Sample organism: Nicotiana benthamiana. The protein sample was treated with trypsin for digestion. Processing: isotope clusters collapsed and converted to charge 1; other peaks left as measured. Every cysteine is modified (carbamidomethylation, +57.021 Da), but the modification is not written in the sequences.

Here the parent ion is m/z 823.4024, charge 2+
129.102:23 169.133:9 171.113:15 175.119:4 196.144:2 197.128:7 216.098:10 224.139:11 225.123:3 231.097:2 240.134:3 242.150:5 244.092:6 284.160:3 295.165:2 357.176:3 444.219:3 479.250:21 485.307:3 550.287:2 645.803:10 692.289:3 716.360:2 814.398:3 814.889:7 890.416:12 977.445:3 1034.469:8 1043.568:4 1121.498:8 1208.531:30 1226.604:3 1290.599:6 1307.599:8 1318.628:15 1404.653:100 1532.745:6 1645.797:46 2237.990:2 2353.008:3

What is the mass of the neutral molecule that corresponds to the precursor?
1644.790 Da; that is (m/z − 1.00728) times 2.

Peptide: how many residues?
15 residues in total.

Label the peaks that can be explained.
y1 +R (175.119); y4 +GPD (444.219); y7 +PWY (890.416); y8 +S (977.445); y9 +G (1034.469); y10 +S (1121.498); y11 +S (1208.531); y12 +V (1307.599); y13 +P (1404.653); y14 +K (1532.745); b2 +(ac)-AK (242.150); b2-H2O (224.139); b2-NH3 (225.123); parent-H2O++ (814.398); parent-NH3++ (814.889); parent (1645.797); internal-PV-CO (169.133); internal-PV (197.128); internal-PVS (284.160)

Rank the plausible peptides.
  (ac)-AKPVSSGSPWYGPDR, probability 85%